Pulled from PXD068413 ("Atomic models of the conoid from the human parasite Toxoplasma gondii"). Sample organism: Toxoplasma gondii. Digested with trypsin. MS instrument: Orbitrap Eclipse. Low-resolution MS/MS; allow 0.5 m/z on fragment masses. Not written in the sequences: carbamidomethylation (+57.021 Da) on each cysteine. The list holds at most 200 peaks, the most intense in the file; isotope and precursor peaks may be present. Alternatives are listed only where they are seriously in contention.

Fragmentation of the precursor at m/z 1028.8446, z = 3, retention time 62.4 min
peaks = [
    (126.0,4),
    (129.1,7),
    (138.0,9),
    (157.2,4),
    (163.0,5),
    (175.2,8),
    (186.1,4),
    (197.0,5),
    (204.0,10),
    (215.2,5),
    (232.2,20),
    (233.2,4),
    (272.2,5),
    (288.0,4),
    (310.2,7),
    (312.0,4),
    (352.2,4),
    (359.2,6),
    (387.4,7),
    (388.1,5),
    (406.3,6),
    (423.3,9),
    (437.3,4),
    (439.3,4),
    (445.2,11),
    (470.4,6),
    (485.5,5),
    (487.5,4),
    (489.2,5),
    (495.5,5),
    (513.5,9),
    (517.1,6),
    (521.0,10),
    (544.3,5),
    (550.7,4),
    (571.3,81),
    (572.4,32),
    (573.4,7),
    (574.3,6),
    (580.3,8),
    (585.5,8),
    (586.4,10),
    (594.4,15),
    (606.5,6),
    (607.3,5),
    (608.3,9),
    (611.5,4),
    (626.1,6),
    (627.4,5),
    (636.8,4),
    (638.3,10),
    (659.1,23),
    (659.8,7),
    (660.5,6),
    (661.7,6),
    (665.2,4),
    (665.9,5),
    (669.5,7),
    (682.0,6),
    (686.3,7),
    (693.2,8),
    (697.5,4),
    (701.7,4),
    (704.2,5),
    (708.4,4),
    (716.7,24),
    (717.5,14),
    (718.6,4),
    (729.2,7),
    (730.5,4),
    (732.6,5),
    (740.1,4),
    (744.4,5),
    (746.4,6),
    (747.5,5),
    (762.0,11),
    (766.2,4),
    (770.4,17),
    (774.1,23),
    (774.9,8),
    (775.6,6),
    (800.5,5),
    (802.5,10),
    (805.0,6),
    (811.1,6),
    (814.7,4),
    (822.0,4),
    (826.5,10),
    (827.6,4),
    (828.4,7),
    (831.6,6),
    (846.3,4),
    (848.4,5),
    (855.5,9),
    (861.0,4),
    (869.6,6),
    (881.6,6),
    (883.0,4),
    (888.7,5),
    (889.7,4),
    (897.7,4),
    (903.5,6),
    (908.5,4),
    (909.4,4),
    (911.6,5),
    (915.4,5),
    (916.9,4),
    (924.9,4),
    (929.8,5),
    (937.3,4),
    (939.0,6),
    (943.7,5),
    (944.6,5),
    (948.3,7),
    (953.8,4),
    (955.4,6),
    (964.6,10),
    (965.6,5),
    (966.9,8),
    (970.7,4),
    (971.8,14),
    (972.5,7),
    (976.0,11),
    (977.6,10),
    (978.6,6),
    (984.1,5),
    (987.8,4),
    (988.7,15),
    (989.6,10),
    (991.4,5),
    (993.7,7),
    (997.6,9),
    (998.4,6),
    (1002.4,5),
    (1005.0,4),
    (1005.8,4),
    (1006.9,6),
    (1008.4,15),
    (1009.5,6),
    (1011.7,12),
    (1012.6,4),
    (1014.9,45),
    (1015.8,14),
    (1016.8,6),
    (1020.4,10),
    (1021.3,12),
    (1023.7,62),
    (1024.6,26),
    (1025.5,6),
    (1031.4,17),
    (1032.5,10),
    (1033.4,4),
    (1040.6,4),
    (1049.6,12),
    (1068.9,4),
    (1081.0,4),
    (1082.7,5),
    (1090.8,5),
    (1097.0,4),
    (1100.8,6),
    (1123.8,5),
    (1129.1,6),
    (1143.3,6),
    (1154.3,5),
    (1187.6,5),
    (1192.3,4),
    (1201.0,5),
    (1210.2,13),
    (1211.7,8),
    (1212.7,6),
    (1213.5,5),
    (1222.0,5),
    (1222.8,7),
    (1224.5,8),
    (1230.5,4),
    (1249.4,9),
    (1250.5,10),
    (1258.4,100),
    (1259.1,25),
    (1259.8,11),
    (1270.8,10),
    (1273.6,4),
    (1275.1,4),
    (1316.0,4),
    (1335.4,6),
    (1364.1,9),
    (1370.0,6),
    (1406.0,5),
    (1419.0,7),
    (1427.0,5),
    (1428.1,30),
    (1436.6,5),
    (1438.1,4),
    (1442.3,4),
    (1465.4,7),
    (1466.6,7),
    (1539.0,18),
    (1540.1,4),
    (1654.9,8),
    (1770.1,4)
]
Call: RGPPAGTHLTPQPLDDDEFTPRDPLEGR (99%)
PTMs: none
Chemical formula: C133H206N40O45
Calculated monoisotopic mass: 3083.5061 Da
Explained intensity: 21%
Bond coverage: 10 of 27
Source protein: Uncharacterized protein (TGME49_209200, S8GUR6)
Position in protein: 159-186
Observed mass: 3083.512 Da
Residues the ladder does not order: R1-T10, P11-D15, T20-R22, P24-E26
Peak labels:
y1	175.2
y2	232.2
y5	571.3
y6	686.3
y9²⁺	521.0
y10	1187.6
y10²⁺	594.4
y11²⁺	659.1
y12²⁺	716.7
y13²⁺	774.1
b10	988.7
b15	1539.0
b15²⁺	770.4
b19-NH3²⁺	1014.9
y5 isotope	572.4
b10 isotope	989.6
b15 isotope	1540.1